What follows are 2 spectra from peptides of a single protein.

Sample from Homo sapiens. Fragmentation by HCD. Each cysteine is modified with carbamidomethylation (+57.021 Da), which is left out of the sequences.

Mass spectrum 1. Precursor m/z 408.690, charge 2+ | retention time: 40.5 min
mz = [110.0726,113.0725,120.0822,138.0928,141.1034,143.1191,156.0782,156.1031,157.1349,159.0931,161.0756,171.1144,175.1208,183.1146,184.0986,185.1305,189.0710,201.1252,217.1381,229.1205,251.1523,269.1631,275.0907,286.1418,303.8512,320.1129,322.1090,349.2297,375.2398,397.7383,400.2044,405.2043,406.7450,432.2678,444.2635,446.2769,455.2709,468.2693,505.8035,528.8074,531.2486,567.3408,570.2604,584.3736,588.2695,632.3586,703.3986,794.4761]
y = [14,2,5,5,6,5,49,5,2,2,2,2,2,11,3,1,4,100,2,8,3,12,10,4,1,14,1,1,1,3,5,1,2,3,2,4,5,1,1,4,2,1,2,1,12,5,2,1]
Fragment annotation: y1 +H (156.0782); y2 +I (269.1631); y3 +M (400.2044); y4 +M (531.2486); y5 +G (588.2695); b2 +DL (229.1205); b3 +G (286.1418); y2-H2O (251.1523); a2 (201.1252); internal LG-CO (143.1191); internal GM-CO (161.0756); internal LG (171.1144); internal GM (189.0710); internal GMM (320.1129); imm H (110.0726)
Sequence: DLGMMIH
Match confidence: 90%
Close rivals: none in contention

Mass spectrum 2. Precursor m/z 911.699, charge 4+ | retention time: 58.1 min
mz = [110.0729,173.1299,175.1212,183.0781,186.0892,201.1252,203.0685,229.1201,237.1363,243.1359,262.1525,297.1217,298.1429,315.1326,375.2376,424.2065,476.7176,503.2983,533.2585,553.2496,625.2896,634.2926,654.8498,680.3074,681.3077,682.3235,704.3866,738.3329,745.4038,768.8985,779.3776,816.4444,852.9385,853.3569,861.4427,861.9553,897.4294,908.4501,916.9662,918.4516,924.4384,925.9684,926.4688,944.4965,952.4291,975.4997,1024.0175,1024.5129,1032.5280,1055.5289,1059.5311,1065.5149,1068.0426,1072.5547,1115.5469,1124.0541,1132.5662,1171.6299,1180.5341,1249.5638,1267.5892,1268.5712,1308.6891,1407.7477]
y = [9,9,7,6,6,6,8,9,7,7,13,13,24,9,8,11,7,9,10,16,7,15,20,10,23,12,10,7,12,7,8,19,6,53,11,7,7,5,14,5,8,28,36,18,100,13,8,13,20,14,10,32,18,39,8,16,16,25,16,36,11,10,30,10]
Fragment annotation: y1 +R (175.1212); y2 +S (262.1525); y3 +L (375.2376); y4 +Q (503.2983); y6 +NQ (745.4038); y7 +A (816.4444); y8 +Q (944.4965); y9 +Q (1072.5547); y10 +V (1171.6299); y11 +H (1308.6891); y11++ (654.8498); y12 +V (1407.7477); y12++ (704.3866); y13++ +E (768.8985); y15++ +NA (861.4427); y16++ +E (925.9684); y17++ +V (975.4997); y18++ +N (1032.5280); y19++ +A (1068.0426); y20++ +E (1132.5662); b3 +(+42.01)-MIH (424.2065); b4 +E (553.2496); b5 +Q (681.3077); b6 +G (738.3329); b7 +D (853.3569); b8 +V (952.4291); b8++ (476.7176); b9 +I (1065.5149); b9++ (533.2585); b10 +D (1180.5341); b11 +S (1267.5892); b11++ (634.2926); b16++ (897.4294); y9-NH3 (1055.5289); y15-NH3++ (852.9385); y16-H2O++ (916.9662); y18-NH3++ (1024.0175); y19-NH3++ (1059.5311); y20-NH3++ (1124.0541); b11-H2O (1249.5638); b11-H2O++ (625.2896); b12-NH3++ (682.3235); a8 (924.4384); internal SI-CO (173.1299); internal QG (186.0892); internal SI (201.1252); internal DS (203.0685); internal ID (229.1201); internal VH (237.1363); internal IE (243.1359); internal EQG-H2O (297.1217); internal EQG (315.1326); imm H (110.0729); y16++ 13C (926.4688); y18-NH3++ 13C (1024.5129)
Sequence: (+42.01)-MIHEQGDVIDSIEANVENAEVHVQQANQQLSR
Match confidence: 99%
Close rivals: none in contention

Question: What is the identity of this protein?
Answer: Syntaxin-7 (STX7, O15400).

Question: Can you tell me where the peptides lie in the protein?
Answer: DLGMMIH (191-197), MIHEQGDVIDSIEANVENAEVHVQQANQQLSR (195-226).

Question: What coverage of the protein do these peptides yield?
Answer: The covered part amounts to 36 of 261 residues (14%).